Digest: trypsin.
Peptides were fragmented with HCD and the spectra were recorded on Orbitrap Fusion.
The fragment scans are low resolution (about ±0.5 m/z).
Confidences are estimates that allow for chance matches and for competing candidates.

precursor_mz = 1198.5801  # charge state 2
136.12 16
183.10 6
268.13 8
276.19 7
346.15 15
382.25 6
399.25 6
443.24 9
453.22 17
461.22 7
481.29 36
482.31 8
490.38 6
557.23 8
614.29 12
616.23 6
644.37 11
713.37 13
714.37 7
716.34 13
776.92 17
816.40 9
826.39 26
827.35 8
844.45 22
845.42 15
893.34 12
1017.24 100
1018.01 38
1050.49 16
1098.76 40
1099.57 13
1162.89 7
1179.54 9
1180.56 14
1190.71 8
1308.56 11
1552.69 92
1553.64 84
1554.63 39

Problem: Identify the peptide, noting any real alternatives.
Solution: LSYPLGGGVPFEEGSCSPETLTR (almost certain)

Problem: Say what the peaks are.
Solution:
| m/z | ion |
|---|---|
| 276.19 | y2 +TR |
| 490.38 | y4 +TL |
| 716.34 | y6 +PE |
| 1050.49 | y10 |
| 1179.54 | y11 +E |
| 1308.56 | y12 +E |
| 1552.69 | y14 +PF |
| 776.92 | y14++ |
| 1017.24 | y20++ |
| 1098.76 | y21++ +Y |
| 461.22 | b4 |
| 844.45 | b9 |
| 183.10 | b2-H2O |
| 346.15 | b3-H2O |
| 443.24 | b4-H2O |
| 557.23 | b5-NH3 |
| 614.29 | b6-NH3 |
| 816.40 | a9 |
| 826.39 | b9-H2O or y15++ |
| 136.12 | immonium Y |
| 845.42 | b9 isotope |
| 1553.64 | y14 isotope |

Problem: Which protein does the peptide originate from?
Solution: WD repeat-containing protein 81 (Wdr81, Q5ND34), residues 113 to 135.